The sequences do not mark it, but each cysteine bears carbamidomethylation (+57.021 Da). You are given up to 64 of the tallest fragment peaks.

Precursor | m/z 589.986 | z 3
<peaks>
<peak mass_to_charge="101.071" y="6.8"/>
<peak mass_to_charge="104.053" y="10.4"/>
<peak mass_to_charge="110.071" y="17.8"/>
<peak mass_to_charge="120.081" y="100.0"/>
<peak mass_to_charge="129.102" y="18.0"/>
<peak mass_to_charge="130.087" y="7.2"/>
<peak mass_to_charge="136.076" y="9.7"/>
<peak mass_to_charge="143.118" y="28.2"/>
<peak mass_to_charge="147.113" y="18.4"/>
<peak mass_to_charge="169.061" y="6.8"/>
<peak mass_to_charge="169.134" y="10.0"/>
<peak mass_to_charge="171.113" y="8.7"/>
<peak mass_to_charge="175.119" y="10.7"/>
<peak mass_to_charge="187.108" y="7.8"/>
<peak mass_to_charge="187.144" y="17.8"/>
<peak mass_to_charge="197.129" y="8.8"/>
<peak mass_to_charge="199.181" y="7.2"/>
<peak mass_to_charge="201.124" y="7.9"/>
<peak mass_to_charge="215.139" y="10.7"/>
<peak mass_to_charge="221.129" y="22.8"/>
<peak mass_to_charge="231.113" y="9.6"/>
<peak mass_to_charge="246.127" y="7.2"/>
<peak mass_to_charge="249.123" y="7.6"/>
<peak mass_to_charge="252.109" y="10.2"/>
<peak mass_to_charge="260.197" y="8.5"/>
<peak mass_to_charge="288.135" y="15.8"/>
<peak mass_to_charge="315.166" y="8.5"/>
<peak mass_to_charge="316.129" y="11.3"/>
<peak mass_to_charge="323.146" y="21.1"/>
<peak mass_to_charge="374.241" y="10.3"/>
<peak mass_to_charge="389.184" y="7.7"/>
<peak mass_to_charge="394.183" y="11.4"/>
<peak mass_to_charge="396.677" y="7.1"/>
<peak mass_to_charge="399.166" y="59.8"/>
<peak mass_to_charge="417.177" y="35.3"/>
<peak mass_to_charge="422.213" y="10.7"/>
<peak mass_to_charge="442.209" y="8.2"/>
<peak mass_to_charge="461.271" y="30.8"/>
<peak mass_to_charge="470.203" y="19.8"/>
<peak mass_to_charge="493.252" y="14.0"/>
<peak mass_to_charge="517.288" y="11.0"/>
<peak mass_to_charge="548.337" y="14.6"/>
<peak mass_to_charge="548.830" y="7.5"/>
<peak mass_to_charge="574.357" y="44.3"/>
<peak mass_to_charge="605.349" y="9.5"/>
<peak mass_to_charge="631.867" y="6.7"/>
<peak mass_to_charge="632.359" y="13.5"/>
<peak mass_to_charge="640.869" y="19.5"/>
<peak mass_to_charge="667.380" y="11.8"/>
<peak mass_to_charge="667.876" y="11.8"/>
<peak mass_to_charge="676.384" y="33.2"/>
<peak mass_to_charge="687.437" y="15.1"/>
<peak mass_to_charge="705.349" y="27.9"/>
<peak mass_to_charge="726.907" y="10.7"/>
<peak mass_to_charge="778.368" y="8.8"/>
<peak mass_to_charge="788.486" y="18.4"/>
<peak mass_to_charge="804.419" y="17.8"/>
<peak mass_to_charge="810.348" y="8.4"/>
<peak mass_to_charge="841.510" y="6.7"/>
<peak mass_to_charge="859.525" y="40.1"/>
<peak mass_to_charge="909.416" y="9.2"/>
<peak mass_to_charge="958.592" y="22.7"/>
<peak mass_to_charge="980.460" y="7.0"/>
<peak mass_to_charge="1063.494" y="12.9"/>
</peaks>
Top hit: [-17.0265]-QGFTAANHVATIISNIK (secure, 99%)
Mods: cyclisation to pyroglutamate on the N-terminus
Elemental formula: C79H126N22O24
Monoisotopic mass: 1766.9315 Da
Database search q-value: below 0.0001
Precursor neutral mass: 1766.936 Da
Order not fixed by the main ion series: Q1-G2
What each peak is: y1 (147.113), y2 (260.197), y3 (374.241), y4 (461.271), y5 (574.357), y6 (687.437), y7 (788.486), y8 (859.525), y9 (958.592), y10++ (548.337), y11++ (605.349), y12++ (640.869), y13++ (676.384), y14++ (726.907), b2 (169.061), b3 (316.129), b4 (417.177), b8 (810.348), b9 (909.416), b10 (980.460), y1-H2O (129.102), y1-NH3 (130.087), y8-H2O (841.510), y12-H2O++ (631.867), y12-NH3++ (632.359), y13-H2O++ (667.380), y13-NH3++ (667.876), b4-H2O (399.166), b5-H2O (470.203), b8-H2O++ (396.677), b11-H2O (1063.494), a3 (288.135), a4 (389.184), int. VA-CO (143.118), int. VA (171.113), int. TI-CO (187.144), int. TI-H2O (197.129), int. IS (201.124), int. TI (215.139), int. FT-CO (221.129), int. FT-H2O (231.113), int. FT (249.123), int. NH (252.109), int. ISN (315.166), int. ANH (323.146), int. AANH (394.183), int. ANHV (422.213), Imm-Q (101.071), Imm-H (110.071), Imm-F (120.081)

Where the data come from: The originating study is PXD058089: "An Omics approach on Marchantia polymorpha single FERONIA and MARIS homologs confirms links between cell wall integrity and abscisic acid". Origin (species): Marchantia polymorpha. Sample details: run type: fraction series; material: thallus with rhizoids; pooled conditions: Tak-1, Tak-2, Mpfer-1, Mpmri-1; extract: strong cation exchange fractionation; fraction: SCX fraction 8. The sample was digested using trypsin. Measured on Q Exactive Plus (HCD).